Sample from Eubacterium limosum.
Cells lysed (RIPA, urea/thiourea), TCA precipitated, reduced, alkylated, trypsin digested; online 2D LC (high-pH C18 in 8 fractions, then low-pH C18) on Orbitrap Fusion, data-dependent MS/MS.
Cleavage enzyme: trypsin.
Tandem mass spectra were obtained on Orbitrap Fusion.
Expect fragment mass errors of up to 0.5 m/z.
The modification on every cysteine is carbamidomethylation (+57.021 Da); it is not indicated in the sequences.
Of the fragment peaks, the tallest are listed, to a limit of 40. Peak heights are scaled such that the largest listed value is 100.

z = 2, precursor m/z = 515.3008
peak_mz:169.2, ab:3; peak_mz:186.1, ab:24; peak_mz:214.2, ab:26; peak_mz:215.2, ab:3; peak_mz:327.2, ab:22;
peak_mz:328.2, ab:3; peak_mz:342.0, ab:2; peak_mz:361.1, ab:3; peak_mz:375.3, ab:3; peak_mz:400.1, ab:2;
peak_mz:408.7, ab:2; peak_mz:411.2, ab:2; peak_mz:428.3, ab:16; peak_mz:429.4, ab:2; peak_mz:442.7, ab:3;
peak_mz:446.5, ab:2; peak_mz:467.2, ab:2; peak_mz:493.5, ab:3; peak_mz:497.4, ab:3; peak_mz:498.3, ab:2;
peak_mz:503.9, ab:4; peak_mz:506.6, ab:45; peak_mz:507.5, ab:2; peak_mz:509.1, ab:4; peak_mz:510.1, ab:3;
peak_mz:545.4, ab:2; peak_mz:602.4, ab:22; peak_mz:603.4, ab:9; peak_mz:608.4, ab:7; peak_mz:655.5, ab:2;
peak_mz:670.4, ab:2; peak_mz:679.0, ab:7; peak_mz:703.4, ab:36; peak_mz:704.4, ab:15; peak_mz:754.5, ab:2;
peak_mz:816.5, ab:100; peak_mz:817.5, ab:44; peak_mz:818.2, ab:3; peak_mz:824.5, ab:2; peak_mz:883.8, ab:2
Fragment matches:
y3 +VEK	375.3
y5 +AV	545.4
y6 +G	602.4
y7 +T	703.4
y8 +L	816.5
b2 +NV	214.2
b3 +L	327.2
b4 +T	428.3
b7 +GAV	655.5
b8 +V	754.5
b4-NH3	411.2
a2	186.1
precursor-H2O++	506.6
b4 isotope	429.4
y6 isotope	603.4
y7 isotope	704.4
y8 isotope	817.5
Best candidate: NVLTGAVVEK
Match confidence: 99%
Could also be: none in contention
Modified residues: none
Chemical formula: C45H80N12O15
Precursor mass error: +0.4 ppm
Explained intensity: 85%
Backbone bonds with an ion: 6 of 9
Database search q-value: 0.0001
Neutral mass: 1028.587 Da
Order not fixed by the main ion series: N1-V2, A6-V7, E9-K10